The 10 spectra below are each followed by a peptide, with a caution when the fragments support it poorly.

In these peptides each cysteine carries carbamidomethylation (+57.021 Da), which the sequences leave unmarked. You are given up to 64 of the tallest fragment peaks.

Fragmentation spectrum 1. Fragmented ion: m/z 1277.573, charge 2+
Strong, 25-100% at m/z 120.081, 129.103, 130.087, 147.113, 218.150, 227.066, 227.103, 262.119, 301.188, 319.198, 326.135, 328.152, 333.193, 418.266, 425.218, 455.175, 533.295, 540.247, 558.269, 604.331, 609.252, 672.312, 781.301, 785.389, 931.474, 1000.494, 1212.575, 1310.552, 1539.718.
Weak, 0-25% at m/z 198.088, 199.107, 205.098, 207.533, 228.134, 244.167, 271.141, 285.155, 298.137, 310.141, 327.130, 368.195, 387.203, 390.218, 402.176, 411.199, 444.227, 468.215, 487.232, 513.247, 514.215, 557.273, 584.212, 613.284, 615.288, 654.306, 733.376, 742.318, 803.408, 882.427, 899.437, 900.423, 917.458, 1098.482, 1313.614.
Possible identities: {"FGGVGSAGGLNPETPDS(ph)PTEADVTAK": "98%"}
Peak assignments: {"y1": 147.113, "y2": 218.150, "y3": 319.198, "y4": 418.266, "y5": 533.295, "y6": 604.331, "y7": 733.376, "y9": 931.474, "y10": 1098.482, "y12": 1310.552, "b2": 205.098, "b3": 262.119, "b10": 803.408, "y1-18": 129.103, "y1-17": 130.087, "y3-18": 301.188, "y10-98": 1000.494, "y12-98": 1212.575, "y13-98": 1313.614, "y15-98": 1539.718, "b6-18": 487.232, "b7-18": 558.269, "b8-18": 615.288, "b9-18": 672.312, "b10-18": 785.389, "b11-18": 899.437, "b11-17": 900.423, "TP internal": 199.107, "PE internal": 227.103, "LN internal": 228.134, "GGVG internal": 271.141, "GLN internal": 285.155, "PET-18 internal": 310.141, "PET internal": 328.152, "PTEAD internal": 514.215, "PTEADV internal": 613.284, "imm F": 120.081}

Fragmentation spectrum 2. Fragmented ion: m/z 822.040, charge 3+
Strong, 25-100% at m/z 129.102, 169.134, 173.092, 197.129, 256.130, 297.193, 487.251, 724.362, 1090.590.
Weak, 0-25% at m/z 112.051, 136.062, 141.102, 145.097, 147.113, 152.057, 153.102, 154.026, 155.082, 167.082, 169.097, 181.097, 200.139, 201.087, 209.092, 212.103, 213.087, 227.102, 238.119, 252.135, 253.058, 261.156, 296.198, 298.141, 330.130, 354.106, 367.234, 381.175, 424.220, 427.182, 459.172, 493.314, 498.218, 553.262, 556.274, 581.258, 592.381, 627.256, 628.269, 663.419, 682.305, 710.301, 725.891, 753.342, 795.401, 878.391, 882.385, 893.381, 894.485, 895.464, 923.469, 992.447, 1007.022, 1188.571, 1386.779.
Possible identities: {"TAT(ph)PAEEAEPAKPVVAPAS(ph)PENK": "75%", "T(ph)ATPAEEAEPAKPVVAPAS(ph)PENK": "20%"}
Peak assignments (top candidate): {"y1": 147.113, "y2": 261.156, "y4": 487.251, "y8": 893.381, "y9": 992.447, "y11": 1188.571, "b2": 173.092, "b3": 354.106, "y1-18": 129.102, "y5-98": 556.274, "y7-98": 724.362, "y8-98": 795.401, "y11-98": 1090.590, "y14-98": 1386.779, "y20-98^2": 1007.022, "b2-18": 155.082, "b3-98": 256.130, "b5-98": 424.220, "b6-98": 553.262, "b7-98": 682.305, "b8-98": 753.342, "b9-98": 882.385, "a2": 145.097, "PVV internal": 296.198, "PAK internal": 297.193, "PAE internal": 298.141, "AEE internal": 330.130, "PVVA internal": 367.234, "PAEE internal": 427.182, "EEAE internal": 459.172, "PAKPV internal": 493.314, "PAEEA internal": 498.218, "PAKPVV internal": 592.381}

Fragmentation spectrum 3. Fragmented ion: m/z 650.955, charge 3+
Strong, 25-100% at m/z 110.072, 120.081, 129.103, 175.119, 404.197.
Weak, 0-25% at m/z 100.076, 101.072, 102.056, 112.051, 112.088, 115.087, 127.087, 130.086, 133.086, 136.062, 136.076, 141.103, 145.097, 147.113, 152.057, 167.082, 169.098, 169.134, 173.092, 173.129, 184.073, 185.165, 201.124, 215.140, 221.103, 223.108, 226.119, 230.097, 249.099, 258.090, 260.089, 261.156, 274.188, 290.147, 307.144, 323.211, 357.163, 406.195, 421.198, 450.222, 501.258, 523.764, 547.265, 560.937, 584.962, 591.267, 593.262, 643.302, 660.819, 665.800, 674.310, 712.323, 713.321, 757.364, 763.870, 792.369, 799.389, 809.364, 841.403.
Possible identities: {"ATPAS(ph)LHGEEHTNGHANK": "65%", "ATPASLHGEEHT(ph)NGHANK": "20%"}
Peak assignments (top candidate): {"y1": 147.113, "y2": 261.156, "y12^2": 665.800, "b2": 173.092, "y1-18": 129.103, "y1-17": 130.086, "y13-18^2": 713.321, "y15-98^2": 792.369, "a2": 145.097, "imm E": 102.056, "imm H": 110.072}

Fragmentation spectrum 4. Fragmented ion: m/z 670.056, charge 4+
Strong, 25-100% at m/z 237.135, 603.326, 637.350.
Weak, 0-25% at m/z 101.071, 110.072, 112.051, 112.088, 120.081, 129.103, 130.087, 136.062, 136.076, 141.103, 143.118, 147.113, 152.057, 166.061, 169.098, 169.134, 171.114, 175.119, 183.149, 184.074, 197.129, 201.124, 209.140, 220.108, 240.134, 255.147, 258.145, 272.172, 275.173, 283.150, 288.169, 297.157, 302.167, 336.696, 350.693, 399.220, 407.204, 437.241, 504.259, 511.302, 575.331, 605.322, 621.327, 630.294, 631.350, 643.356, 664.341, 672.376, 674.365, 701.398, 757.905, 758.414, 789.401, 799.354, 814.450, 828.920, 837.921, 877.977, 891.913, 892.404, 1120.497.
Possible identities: {"SYRPVPPPAQSAAHDTDDYGIS(ph)PR": "90%"}
Peak assignments: {"y1": 175.119, "y2": 272.172, "b3": 407.204, "b4": 504.259, "b5": 603.326, "b5^2": 302.167, "b6^2": 350.693, "b7^2": 399.220, "y2-17": 255.147, "y5-98": 511.302, "y6-98": 674.365, "y10-98": 1120.497, "y17-98^2": 891.913, "a5": 575.331, "PAQ internal": 297.157, "imm Q": 101.071, "imm H": 110.072, "imm R-17": 112.088, "imm Y": 136.076}

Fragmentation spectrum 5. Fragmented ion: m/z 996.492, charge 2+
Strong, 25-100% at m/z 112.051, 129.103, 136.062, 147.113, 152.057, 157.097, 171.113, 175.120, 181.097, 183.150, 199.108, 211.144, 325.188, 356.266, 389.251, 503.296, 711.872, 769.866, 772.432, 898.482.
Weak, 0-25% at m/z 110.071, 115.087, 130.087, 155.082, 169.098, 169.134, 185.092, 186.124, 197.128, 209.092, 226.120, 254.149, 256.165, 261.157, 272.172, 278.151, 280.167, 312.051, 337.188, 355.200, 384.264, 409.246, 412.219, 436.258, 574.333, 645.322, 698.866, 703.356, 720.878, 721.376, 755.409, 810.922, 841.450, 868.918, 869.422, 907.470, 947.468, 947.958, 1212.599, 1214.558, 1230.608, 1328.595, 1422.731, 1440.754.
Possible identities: {"VGVPTPINSSTS(ph)PTANGGKK": "90%"}
Peak assignments: {"y1": 147.113, "y4": 389.251, "y5": 503.296, "y6": 574.333, "y8": 772.432, "y12": 1214.558, "y13": 1328.595, "y15^2": 769.866, "y17^2": 868.918, "b2": 157.097, "b3": 256.165, "y1-17": 130.087, "y8-17": 755.409, "y9-98": 841.450, "y13-98": 1230.608, "y15-98": 1440.754, "y15-98^2": 720.878, "b5-18": 436.258, "a2": 129.103, "GVP internal": 254.149, "PIN internal": 325.188, "GVPT internal": 355.200, "PTPI internal": 409.246, "PINS internal": 412.219, "y15-98^2 isotope": 721.376, "y17^2 isotope": 869.422}

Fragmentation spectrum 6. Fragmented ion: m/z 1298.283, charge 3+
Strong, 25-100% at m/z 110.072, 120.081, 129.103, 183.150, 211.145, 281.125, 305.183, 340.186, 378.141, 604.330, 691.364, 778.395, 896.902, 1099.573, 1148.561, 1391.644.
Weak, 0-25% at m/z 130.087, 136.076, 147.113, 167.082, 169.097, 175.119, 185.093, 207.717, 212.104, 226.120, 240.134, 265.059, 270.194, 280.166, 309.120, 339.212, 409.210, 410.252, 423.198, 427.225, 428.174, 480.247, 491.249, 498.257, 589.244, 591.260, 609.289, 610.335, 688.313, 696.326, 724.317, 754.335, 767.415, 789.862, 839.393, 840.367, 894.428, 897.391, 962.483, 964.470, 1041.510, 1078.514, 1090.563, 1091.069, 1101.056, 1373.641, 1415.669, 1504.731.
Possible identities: {"IPS(ph)PNYFGLSVDHAVDPLESAVLPSENWSSPSSSVK": "70%", "IPSPNY(ph)FGLSVDHAVDPLESAVLPSENWSSPSSSVK": "10%", "IPSPNYFGLS(ph)VDHAVDPLESAVLPSENWSSPSSSVK": "5%"}
Peak assignments (top candidate): {"y1": 147.113, "y6": 604.330, "y7": 691.364, "y8": 778.395, "y9": 964.470, "y10": 1078.514, "y13": 1391.644, "y13^2": 696.326, "y14": 1504.731, "b2": 211.145, "b3": 378.141, "b5": 589.244, "b13^2": 754.335, "b14^2": 789.862, "b15^2": 839.393, "b16^2": 896.902, "y1-18": 129.103, "y1-17": 130.087, "y13-18": 1373.641, "b3-98": 280.166, "a2": 183.150, "PS-18 internal": 167.082, "PS internal": 185.093, "PN internal": 212.104, "PS(ph) internal": 265.059, "PLE internal": 340.186, "VDHA internal": 423.198, "PLESA internal": 498.257, "imm H": 110.072, "imm F": 120.081, "imm Y": 136.076}

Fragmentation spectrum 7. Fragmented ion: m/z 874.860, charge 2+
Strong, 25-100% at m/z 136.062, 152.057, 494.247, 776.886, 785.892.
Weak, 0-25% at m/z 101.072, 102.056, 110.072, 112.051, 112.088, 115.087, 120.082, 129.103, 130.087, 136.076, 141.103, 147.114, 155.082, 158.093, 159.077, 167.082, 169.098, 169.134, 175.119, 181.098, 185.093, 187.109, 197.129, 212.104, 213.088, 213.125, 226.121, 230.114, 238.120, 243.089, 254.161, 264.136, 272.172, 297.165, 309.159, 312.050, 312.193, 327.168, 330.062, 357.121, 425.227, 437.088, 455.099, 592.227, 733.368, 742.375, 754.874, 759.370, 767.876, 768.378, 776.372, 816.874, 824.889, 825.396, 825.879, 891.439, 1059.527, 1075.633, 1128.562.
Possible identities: {"S(ph)RAQS(ph)PAPSWTGTSR": "90%"}
Peak assignments: {"y1": 175.119, "y8": 891.439, "y10": 1059.527, "y1-17": 158.093, "y7-18": 776.372, "y11-98": 1128.562, "y14-98^2": 742.375, "b3-98": 297.165, "b4-98": 425.227, "b5-98": 592.227, "parent-98^2": 825.879, "imm Q": 101.072, "imm R-17": 112.088}

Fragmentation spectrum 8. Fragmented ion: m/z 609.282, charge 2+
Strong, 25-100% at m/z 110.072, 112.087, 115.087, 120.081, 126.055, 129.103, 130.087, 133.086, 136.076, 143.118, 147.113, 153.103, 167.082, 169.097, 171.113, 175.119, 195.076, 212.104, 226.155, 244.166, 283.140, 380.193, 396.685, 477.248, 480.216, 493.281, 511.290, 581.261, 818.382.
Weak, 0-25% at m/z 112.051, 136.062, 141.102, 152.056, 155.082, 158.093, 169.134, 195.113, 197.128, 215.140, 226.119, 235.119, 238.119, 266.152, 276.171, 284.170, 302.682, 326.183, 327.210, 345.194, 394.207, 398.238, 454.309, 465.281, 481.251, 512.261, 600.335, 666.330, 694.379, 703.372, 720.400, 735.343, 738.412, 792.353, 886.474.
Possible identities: {"LGITS(ph)GLAT(ph)PK": "85%", "LGIT(ph)SGLAT(ph)PK": "15%"}
Peak assignments (top candidate): {"y1": 147.113, "y2": 244.166, "y6": 666.330, "b2": 171.113, "y1-18": 129.103, "y1-17": 130.087, "y2-18": 226.155, "y4-98": 398.238, "y7-98": 735.343, "b2-18": 153.103, "b6-98": 511.290, "a2": 143.118}

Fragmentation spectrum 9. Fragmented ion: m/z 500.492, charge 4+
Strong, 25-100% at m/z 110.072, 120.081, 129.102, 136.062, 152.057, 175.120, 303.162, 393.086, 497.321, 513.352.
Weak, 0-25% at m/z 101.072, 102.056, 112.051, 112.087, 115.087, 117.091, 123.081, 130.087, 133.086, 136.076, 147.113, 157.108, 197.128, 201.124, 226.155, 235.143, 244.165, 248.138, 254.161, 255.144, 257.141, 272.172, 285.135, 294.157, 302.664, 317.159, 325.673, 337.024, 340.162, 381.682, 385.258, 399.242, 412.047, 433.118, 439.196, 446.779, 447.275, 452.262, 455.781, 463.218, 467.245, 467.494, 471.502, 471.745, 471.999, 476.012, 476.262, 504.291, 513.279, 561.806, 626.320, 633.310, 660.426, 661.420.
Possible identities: {"QLRDHEDDGVRT(ph)PKPR": "99%"}
Peak assignments: {"y1": 175.120, "y2": 272.172, "y4": 497.321, "b4": 513.279, "b4^2": 257.141, "b5^2": 325.673, "y1-18": 157.108, "y2-18": 254.161, "y2-17": 255.144, "y8-98^2": 446.779, "y9-98^2": 504.291, "y10-98^2": 561.806, "b4-18^2": 248.138, "b5-17": 633.310, "b5-17^2": 317.159, "b6-17^2": 381.682, "b7-17^2": 439.196, "a1": 101.072, "imm E": 102.056, "imm H": 110.072, "imm R-17": 112.087}

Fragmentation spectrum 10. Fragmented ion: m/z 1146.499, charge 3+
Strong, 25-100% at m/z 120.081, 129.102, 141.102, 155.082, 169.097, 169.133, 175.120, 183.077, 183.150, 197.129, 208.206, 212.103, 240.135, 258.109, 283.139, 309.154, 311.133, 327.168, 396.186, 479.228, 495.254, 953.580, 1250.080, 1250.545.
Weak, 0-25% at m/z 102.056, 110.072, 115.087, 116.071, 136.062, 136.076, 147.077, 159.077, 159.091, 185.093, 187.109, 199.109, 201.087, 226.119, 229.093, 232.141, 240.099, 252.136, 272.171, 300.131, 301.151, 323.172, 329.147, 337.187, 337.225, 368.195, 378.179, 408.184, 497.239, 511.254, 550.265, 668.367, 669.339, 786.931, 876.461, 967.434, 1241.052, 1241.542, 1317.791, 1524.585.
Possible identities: {"EAGAPAASSVPVGSVLDAHVS(ph)EEDDNNNNSNYK": "50%"}
Peak assignments: {"y4": 511.254, "y8": 967.434, "b2": 201.087, "b3": 258.109, "b4": 329.147, "b6": 497.239, "y1-18": 129.102, "y2-17^2": 147.077, "y13-98": 1524.585, "y23-98^2": 1250.080, "b2-18": 183.077, "b3-18": 240.099, "b4-18": 311.133, "b5-18": 408.184, "b6-18": 479.228, "b7-18": 550.265, "a1": 102.056, "a4": 301.151, "GAP internal": 226.119, "APA internal": 240.135, "PAAS internal": 327.168, "imm H": 110.072, "imm Y": 136.076}

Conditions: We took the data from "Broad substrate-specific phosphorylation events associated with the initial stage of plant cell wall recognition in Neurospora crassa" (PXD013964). The analysed material came from Neurospora crassa. The protein sample was treated with trypsin for digestion. The measurements were made on Q Exactive.